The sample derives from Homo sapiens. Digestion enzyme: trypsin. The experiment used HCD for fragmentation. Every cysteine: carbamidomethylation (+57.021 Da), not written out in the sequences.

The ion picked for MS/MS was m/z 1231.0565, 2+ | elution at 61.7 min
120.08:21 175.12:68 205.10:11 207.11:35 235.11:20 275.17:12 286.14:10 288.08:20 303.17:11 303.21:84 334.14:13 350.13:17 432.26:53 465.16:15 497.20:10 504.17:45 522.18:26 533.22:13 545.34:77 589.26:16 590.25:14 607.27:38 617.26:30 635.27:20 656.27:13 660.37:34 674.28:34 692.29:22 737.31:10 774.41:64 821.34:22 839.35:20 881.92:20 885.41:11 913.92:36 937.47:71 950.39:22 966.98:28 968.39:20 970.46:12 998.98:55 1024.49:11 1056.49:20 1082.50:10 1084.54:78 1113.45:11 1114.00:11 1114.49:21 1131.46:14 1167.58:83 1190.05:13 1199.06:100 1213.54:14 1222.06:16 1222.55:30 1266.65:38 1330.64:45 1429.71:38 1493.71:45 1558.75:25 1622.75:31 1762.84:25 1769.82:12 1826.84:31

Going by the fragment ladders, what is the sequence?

The neutral mass calculated from the precursor m/z 1231.0565 and charge 2+ is 2460.098 Da.

y ladder (C-terminus first), start = water + proton (19.018):
y1 175.12: +156.10 = R
y2 303.21: +128.09 = K
y3 432.26: +129.05 = E
y4 545.34: +113.08 = L/I
y5 660.37: +115.03 = D
y6 774.41: +114.04 = N
y7 937.47: +163.06 = Y
y8 1084.54: +147.07 = F
y10 1330.64: +246.10 = a gap consistent with M(+15.99) + V
y11 1493.71: +163.07 = Y
y12 1622.75: +129.04 = E
y13 1769.82: +147.07 = F
y14 1826.84: +57.02 = G
Last y ion to whole peptide (MH+): 634.27 = a stretch of undetermined residues

b ions: N-terminus first, starting mass one proton (1.007):
b2 235.11: +234.10 = a gap consistent with A + Y, or F + S, or H + P
b3 350.13: +115.02 = D
b4 465.16: +115.03 = D
b5 522.18: +57.02 = G
b6 635.27: +113.09 = L/I
b7 692.29: +57.02 = G
b8 839.35: +147.06 = F
b9 968.39: +129.04 = E
b10 1131.46: +163.07 = Y

Sequence with mass gaps: <gap 234.10>DDGLGFEY<gap 246.10>FYNDLEKR. Mass does not tell L from I, so L stands for either.

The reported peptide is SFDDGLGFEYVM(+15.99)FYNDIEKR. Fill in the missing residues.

234.10 = SF (calculated 234.100)
246.10 = VM(+15.99) (calculated 246.104)
Total: 2460.094 Da calculated, 2460.098 Da from the precursor.

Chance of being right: 99%
Annotation: imm F at 120.08, y1 at 175.12, int GF at 205.10, a2 at 207.11, b2 at 235.11, int DGL at 286.14, int DDG at 288.08, y2 at 303.21, int GFE at 334.14, b3 at 350.13, y3 at 432.26, b4 at 465.16, int GFEY at 497.20, b5-H2O at 504.17, b5 at 522.18, y4 at 545.34, a6 at 607.27, b6-H2O at 617.26, b6 at 635.27, y5 at 660.37, b7-H2O at 674.28, b7 at 692.29, y6 at 774.41, b8-H2O at 821.34, b8 at 839.35, y14-CH4SO 2+ at 881.92, y13 2+ at 885.41, y14 2+ at 913.92, y7 at 937.47, b9-H2O at 950.39, y16-CH4SO 2+ at 966.98, b9 at 968.39, y15 2+ at 970.46, y16 2+ at 998.98, y17-CH4SO 2+ at 1024.49, y17 2+ at 1056.49, y8 at 1084.54, b10-H2O at 1113.45, y18 2+ at 1114.00, y18 2+ 13C at 1114.49, b10 at 1131.46, y9-CH4SO at 1167.58, prec-CH4SO 2+ at 1199.06, prec-H2O 2+ at 1222.06, prec-NH3 2+ at 1222.55, y10-CH4SO at 1266.65, y10 at 1330.64, y11-CH4SO at 1429.71, y11 at 1493.71, y12-CH4SO at 1558.75, y12 at 1622.75, y14-CH4SO at 1762.84, y13 at 1769.82, y14 at 1826.84